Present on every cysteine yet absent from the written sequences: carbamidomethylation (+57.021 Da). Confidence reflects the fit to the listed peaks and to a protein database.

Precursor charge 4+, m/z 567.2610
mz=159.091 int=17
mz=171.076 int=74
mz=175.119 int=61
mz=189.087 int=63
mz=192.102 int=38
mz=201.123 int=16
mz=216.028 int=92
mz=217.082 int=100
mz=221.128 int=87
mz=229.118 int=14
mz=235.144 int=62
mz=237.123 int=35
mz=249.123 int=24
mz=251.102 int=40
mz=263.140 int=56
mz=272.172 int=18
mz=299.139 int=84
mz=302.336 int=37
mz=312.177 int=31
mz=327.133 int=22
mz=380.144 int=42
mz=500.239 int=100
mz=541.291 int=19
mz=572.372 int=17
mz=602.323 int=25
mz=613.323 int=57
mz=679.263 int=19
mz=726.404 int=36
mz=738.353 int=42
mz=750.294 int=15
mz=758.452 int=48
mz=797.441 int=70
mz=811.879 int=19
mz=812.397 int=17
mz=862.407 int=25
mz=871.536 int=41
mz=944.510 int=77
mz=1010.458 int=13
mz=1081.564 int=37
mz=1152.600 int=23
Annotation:
y4 500.239
b2 217.082
int TF-CO 221.128
int YY-CO 299.139
y8 944.510
y7 797.441
a2 189.087
y1 175.119
y5 613.323
y12++ 738.353
b3 380.144
y9 1081.564
y6 726.404
y2 312.177
y14++ 862.407
int TF 249.123
y10 1152.600
int YY 327.133
y13++ 811.879
y9++ 541.291
First choice: TDYYTFYCAHFALLGMHR
Confidence in the match: 0.99
Elemental formula: C105H144N26O27S2 | Calculated monoisotopic mass: 2265.0136 Da | Explained intensity: 60% | Organism: Giardia duodenalis

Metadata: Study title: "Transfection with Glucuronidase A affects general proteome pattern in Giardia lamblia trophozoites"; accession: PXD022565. The sample originates from Giardia duodenalis assemblage B. Digestion: trypsin. MS/MS on Q Exactive HF, fragmentation by HCD.